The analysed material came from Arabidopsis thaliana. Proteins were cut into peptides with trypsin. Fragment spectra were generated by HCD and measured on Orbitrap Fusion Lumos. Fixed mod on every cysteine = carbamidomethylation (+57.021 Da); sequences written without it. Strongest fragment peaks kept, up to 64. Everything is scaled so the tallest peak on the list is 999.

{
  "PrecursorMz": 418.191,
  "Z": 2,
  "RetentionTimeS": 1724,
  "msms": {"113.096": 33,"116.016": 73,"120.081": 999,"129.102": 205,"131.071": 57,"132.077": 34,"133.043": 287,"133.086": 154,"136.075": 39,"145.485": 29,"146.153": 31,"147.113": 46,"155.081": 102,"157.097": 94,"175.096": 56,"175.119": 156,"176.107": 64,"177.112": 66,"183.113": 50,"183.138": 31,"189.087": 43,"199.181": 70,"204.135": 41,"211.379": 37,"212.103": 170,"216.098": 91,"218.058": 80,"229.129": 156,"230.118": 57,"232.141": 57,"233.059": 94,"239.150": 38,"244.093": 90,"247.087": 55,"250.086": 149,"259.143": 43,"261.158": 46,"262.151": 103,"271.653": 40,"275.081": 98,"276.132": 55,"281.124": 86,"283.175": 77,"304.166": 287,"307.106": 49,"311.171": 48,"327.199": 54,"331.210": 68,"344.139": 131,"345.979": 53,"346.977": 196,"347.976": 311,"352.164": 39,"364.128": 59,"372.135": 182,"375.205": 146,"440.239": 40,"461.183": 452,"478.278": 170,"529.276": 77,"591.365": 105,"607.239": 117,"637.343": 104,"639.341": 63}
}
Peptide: VGFAPGGCA - secure
Explained intensity: 46%
Backbone bonds with an ion: 6 of 8
Neutral mass: 834.367 Da
Stretches of unproven order: V1-G2, C8-A9
Labelled peaks: 120.081 -> immonium F | 129.102 -> a2 | 133.043 -> immonium C(cam) | 157.097 -> b2 | 212.103 -> internal PGG | 250.086 -> y2 | 275.081 -> internal GGC | 276.132 -> internal GFA | 304.166 -> b3 | 307.106 -> y3 | 364.128 -> y4 | 372.135 -> internal PGGC | 375.205 -> b4 | 461.183 -> y5 | 529.276 -> b6